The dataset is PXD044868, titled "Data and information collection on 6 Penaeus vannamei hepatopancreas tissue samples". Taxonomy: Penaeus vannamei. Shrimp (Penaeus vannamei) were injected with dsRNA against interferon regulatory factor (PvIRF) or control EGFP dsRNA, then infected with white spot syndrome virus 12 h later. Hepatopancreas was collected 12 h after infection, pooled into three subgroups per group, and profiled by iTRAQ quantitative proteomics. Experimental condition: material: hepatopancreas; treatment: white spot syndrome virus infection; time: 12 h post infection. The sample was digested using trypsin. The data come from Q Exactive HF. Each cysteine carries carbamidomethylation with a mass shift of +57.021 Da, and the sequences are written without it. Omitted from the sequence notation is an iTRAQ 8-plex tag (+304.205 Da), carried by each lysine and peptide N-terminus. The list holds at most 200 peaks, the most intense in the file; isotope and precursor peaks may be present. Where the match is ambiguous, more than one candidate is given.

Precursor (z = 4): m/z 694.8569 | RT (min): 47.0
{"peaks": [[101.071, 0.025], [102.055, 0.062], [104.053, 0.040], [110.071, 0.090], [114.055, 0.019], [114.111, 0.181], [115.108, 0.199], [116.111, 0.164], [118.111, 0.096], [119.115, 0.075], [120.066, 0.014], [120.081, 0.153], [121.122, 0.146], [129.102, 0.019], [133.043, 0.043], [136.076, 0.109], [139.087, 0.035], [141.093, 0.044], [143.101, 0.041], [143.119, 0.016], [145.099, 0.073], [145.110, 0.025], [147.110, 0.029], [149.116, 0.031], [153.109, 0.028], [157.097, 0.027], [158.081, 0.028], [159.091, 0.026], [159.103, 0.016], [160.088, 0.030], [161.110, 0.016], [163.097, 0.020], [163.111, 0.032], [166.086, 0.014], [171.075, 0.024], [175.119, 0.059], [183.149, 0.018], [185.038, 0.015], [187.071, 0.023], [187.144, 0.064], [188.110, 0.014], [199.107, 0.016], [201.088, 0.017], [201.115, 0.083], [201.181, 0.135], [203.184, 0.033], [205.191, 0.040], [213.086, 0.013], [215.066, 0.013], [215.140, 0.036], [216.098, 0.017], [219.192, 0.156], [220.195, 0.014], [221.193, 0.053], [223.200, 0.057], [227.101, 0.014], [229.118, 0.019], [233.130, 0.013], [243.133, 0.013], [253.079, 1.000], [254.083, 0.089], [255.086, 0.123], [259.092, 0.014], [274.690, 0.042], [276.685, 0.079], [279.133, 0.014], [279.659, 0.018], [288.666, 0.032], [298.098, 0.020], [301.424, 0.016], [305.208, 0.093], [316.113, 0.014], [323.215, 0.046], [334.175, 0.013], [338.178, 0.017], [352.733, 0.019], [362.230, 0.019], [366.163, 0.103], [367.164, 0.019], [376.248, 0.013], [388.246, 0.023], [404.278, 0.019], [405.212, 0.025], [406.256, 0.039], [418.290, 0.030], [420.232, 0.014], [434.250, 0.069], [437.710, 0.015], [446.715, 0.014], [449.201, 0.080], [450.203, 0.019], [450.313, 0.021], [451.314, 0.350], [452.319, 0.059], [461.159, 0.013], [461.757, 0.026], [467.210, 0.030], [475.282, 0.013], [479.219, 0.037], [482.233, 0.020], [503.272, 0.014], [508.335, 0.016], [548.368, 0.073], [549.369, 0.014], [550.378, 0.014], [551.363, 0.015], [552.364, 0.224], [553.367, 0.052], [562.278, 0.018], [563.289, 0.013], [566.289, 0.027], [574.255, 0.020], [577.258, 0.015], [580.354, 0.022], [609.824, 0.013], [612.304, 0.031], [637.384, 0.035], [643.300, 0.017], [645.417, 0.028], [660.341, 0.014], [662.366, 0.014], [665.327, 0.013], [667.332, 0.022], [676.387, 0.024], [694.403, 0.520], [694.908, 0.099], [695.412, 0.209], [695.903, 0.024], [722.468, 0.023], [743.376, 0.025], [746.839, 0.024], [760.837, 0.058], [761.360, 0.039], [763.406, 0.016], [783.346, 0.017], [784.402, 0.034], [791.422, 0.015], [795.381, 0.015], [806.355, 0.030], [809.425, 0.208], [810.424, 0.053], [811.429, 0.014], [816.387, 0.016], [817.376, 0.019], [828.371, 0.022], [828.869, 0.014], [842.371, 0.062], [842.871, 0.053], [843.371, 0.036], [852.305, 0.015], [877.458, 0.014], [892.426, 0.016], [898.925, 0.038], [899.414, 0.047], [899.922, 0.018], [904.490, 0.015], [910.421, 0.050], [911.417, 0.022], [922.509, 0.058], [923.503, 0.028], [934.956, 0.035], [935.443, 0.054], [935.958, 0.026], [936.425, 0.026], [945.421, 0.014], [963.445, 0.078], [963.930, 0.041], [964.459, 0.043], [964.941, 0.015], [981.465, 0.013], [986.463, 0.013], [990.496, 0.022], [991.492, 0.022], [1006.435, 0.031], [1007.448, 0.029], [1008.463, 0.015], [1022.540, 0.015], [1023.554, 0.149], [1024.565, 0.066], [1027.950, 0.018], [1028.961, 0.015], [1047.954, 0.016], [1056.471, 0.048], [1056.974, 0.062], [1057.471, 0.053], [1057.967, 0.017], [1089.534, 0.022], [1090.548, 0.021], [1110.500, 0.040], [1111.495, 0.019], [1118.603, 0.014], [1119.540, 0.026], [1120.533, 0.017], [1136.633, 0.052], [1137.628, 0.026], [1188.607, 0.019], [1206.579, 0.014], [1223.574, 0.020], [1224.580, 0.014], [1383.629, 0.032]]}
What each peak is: y1 +K (451.314), y2 +T (552.364), y2++ (276.685), y4 +GL (722.468), b1 +T (406.256), b2 +C (566.289), b3 +T (667.332), b4 +Q (795.381), b5 +D (910.421), b6 +A (981.465), b7 +E (1110.500), b8 +I (1223.574), b9 +C (1383.629), b10++ +H (760.837), b11++ +Y (842.371), b12++ +L (898.925), b13++ +E (963.445), b14++ +E (1027.950), b15++ +G (1056.471), y4-H2O++ (352.733), b5-H2O (892.426), b8-NH3 (1206.579), b15-NH3++ (1047.954), DAE internal (316.113), CHY internal (461.159), Q immonium (101.071), E immonium (102.055), H immonium (110.071), C(cam) immonium (133.043), Y immonium (136.076), tag reporter (114.111), tag reporter (115.108), tag reporter (116.111), tag reporter (118.111), tag reporter (119.115), tag reporter (121.122), y1 isotope (452.319), y2 isotope (553.367), b11++ isotope (842.871), b11++ 2nd isotope (843.371), b5 isotope (911.417), b15++ isotope (1056.974), b15++ 2nd isotope (1057.471), b15++ 3rd isotope (1057.967), b7 isotope (1111.495), b8 isotope (1224.580)
Suggested sequence: TCTQDAEICHYLEEGLTK (confidence 90%)
Mods: only the fixed ones
Matched intensity: 30%
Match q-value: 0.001
Protein match: Putative ferritin light-chain subunit (C7M84_023354, A0A3R7MQT1)
Order taken from the database: none